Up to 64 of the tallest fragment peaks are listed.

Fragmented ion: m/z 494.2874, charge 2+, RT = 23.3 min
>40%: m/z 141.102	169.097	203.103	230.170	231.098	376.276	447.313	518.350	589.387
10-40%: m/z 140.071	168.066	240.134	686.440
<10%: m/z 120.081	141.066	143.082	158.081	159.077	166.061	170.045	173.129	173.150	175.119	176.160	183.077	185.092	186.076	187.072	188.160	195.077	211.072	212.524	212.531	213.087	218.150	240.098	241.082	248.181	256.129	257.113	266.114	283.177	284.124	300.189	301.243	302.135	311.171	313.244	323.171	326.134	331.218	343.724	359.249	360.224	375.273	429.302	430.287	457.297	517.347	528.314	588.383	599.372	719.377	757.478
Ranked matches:
1. TEAPAAAK[+229.1629]: near certain, 99%
Elemental formula: C40[13C]4H75N10[15N]O14
Calculated monoisotopic mass: 986.5600 Da
Error: +0.3 ppm
Intensity explained: 86%
Bonds covered: 6 of 7
Protein: Vesicle-associated membrane protein-associated protein B (Vapb, Q9QY76)
Protein positions: 148-155
Order taken from the database: T1-E2
Fragment ions:
376.28,y1 +K[+229.1629]
447.31,y2 +A
518.35,y3 +A
589.39,y4 +A
686.44,y5 +P
343.72,y5++
757.48,y6 +A
231.10,b2 +TE
302.14,b3 +A
359.25,y1-NH3
429.30,y2-H2O
430.29,y2-NH3
213.09,b2-H2O
284.12,b3-H2O
203.10,a2
141.10,internal-AP-CO
143.08,internal-AA
169.10,internal-AP
240.13,internal-APA
311.17,internal-APAA
230.17,tag ion

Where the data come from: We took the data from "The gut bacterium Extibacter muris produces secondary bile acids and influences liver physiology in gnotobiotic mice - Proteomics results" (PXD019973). Taxonomy: Mus musculus. Sample details: material: liver. Enzyme used for proteolysis: trypsin. Measurements were performed with Q Exactive HF as the instrument.